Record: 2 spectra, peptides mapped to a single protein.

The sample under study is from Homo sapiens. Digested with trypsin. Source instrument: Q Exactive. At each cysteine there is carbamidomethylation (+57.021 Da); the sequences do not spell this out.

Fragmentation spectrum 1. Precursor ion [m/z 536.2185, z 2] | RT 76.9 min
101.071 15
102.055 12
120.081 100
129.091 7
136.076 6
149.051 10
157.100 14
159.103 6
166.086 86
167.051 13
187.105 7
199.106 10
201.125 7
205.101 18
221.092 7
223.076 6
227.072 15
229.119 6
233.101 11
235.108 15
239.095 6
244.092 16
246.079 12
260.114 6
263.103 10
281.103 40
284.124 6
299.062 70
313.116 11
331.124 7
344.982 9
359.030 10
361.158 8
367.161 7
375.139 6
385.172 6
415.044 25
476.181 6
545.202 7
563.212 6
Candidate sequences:
#1 TMQDSVEDF: 98%
Annotation:
101.071: Imm-Q
102.055: Imm-E
120.081: Imm-F
166.086: y1
205.101: a2
263.103: y2-H2O
313.116: int. QDS-H2O
331.124: int. QDS
361.158: b3
476.181: b4
545.202: b5-H2O
563.212: b5

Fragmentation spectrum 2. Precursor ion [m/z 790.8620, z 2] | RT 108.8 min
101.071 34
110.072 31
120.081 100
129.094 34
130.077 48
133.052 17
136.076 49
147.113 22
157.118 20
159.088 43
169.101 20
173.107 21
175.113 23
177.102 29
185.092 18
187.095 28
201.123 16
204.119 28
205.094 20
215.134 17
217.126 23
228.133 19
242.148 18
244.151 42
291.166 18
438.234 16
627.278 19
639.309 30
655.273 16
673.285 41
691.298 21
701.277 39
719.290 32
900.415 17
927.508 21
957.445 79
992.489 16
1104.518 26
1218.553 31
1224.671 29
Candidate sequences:
#1 GFGTGGFGGGFGGSFSGK: 99%
Annotation:
120.081: Imm-F
147.113: y1
177.102: a2
205.094: b2
291.166: y3
438.234: y4
639.309: y7
900.415: y10
957.445: y11
1104.518: y12
1218.553: y14

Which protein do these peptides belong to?
Keratin, type II cytoskeletal 4 (KRT4, P19013).

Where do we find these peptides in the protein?
GFGTGGFGGGFGGSFSGK (79-96), TMQDSVEDF (215-223).

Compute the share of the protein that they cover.
Covered: 27 of 520 residues = 5%.